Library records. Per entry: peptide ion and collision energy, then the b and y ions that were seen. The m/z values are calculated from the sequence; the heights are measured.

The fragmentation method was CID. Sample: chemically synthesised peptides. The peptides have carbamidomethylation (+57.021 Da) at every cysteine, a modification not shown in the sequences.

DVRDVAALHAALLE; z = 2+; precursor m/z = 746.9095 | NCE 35
261.145; 1% (y2)
486.231; 3% (b4)
489.262; 17% (b9++)
516.303; 3% (y5)
524.780; 35% (b10++)
560.299; 100% (b11++)
585.299; 2% (b5)
616.841; 68% (b12++)
639.862; 1% (y12++)
653.362; 7% (y6)
656.336; 2% (b6)
673.383; 46% (b13++)
689.396; 13% (y13++)
727.373; 4% (b7)
766.446; 2% (y7)
837.483; 1% (y8)
840.457; 19% (b8)
977.516; 9% (b9)
1007.588; 2% (y10)
1048.553; 4% (b10)
1119.591; 2% (b11)

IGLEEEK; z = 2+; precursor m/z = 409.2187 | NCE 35
147.113; 5% (y1)
171.113; 17% (b2)
276.155; 13% (y2)
284.197; 6% (b3)
324.166; 9% (y5++)
352.677; 5% (y6++)
534.241; 27% (y4)
542.282; 8% (b5)
647.325; 55% (y5)
671.325; 4% (b6)
704.346; 100% (y6)

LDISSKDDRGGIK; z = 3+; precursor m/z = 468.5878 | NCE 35
147.113; 1% (y1)
229.118; 9% (b2)
265.674; 7% (y5++)
323.188; 100% (y6++)
342.202; 1% (b3)
380.701; 2% (y7++)
444.749; 2% (y8++)
488.265; 9% (y9++)
515.762; 3% (b9++)
530.341; 2% (y5)
531.781; 56% (y10++)
588.323; 96% (y11++)
629.325; 5% (b12++)
644.361; 1% (b6)
645.836; 56% (y12++)
759.388; 30% (b7)
760.395; 12% (y7)

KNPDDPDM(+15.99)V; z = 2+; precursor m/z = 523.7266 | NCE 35
243.145; 14% (b2)
340.198; 4% (b3)
380.149; 12% (y3)
391.669; 4% (b7++)
455.225; 100% (b4)
465.187; 8% (b8++)
477.201; 6% (y4)
570.252; 2% (b5)
592.228; 98% (y5)
667.305; 18% (b6)
707.255; 12% (y6)
804.308; 80% (y7)
918.351; 2% (y8)
929.367; 4% (b8)

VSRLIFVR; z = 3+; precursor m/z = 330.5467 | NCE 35
175.119; 7% (y1)
187.108; 2% (b2)
211.132; 14% (y3++)
228.650; 2% (b4++)
267.674; 2% (y4++)
274.187; 14% (y2)
285.192; 26% (b5++)
324.216; 9% (y5++)
343.209; 2% (b3)
358.726; 2% (b6++)
402.266; 17% (y6++)
421.256; 63% (y3)
445.782; 100% (y7++)
456.293; 4% (b4)
569.377; 7% (b5)

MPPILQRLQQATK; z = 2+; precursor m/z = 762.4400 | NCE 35
229.101; 2% (b2)
248.160; 5% (y2)
319.198; 8% (y3)
326.153; 10% (b3)
418.744; 3% (b7++)
422.754; 3% (y7++)
439.237; 8% (b4)
447.256; 13% (y4)
475.286; 3% (b8++)
486.783; 3% (y8++)
539.315; 3% (b9++)
543.325; 3% (y9++)
552.321; 10% (b5)
575.315; 11% (y5)
599.867; 6% (y10++)
603.345; 13% (b10++)
638.863; 10% (b11++)
648.393; 66% (y11++)
680.380; 27% (b6)
688.399; 37% (y6)
689.387; 34% (b12++)
696.920; 100% (y12++)
836.481; 13% (b7)
844.500; 13% (y7)
949.565; 18% (b8)
972.559; 19% (y8)
1077.624; 27% (b9)
1085.643; 21% (y9)
1198.727; 8% (y10)
1205.682; 21% (b10)
1276.719; 16% (b11)
1295.779; 55% (y11)
1377.767; 11% (b12)

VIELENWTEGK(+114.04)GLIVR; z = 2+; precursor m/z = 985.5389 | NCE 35
274.187; 2% (y2)
342.202; 10% (b3)
387.271; 25% (y3)
455.286; 9% (b4)
500.355; 15% (y4)
557.377; 100% (y5)
584.329; 9% (b5)
636.857; 3% (y10++)
693.878; 9% (y11++)
698.372; 11% (b6)
707.354; 2% (b11++)
758.399; 8% (y12++)
792.407; 2% (b13++)
799.515; 17% (y6)
814.941; 24% (y13++)
848.949; 3% (b14++)
856.536; 100% (y7)
879.463; 24% (y14++)
884.451; 25% (b7)
898.483; 3% (b15++)
1086.627; 99% (y9)
1114.542; 16% (b9)
1171.563; 4% (b10)
1272.706; 39% (y10)
1386.749; 52% (y11)
1413.701; 25% (b11)
1470.722; 3% (b12)
1515.791; 22% (y12)
1583.806; 15% (b13)
1628.875; 4% (y13)
1696.891; 10% (b14)
1757.918; 1% (y14)
1795.959; 11% (b15)